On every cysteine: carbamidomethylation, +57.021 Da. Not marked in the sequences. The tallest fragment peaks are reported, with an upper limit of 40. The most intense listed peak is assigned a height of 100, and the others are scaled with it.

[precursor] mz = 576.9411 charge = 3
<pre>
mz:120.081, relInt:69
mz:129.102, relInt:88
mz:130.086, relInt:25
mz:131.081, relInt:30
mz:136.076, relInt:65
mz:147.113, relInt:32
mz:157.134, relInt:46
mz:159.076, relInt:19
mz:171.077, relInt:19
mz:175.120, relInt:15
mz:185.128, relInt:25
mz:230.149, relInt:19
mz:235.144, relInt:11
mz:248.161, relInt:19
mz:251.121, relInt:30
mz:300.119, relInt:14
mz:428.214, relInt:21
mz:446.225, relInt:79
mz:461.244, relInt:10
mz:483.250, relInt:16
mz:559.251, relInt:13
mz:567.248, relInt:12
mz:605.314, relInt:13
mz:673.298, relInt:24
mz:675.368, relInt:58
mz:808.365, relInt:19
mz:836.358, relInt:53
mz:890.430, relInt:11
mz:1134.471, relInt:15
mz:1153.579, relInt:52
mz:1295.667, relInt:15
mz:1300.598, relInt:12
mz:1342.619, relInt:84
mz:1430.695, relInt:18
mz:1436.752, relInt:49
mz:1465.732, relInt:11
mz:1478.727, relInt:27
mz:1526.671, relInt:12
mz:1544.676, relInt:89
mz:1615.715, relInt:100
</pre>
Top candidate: LASDYRDHGMTAYTK
Reliability: 90%
Modified residues: none
Formula: C74H113N21O25S
Mass error: +4.5 ppm
Bond coverage: 5 of 14
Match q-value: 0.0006
Protein match: isocitrate lyase (NEMVEDRAFT_v1g179675, A7RM89)
Protein positions: 350-364
Peak assignments: 1615.715 (y14); 1544.676 (y13); 129.102 (y1-H2O); 1342.619 (y11); 136.076 (Imm-Y); 157.134 (a2); 147.113 (y1); 131.081 (int(AS-CO)); 130.086 (y1-NH3); 185.128 (b2); 808.365 (y14²⁺); 248.161 (y2); 230.149 (y2-H2O); 159.076 (int(AS)); 1526.671 (y13-H2O)

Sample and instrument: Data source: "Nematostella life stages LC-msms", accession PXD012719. Species sampled: Nematostella vectensis. Digest: trypsin. Mass spectrometer used: Q Exactive. Where isotope peaks gave a fragment's charge, it was converted to its singly charged m/z.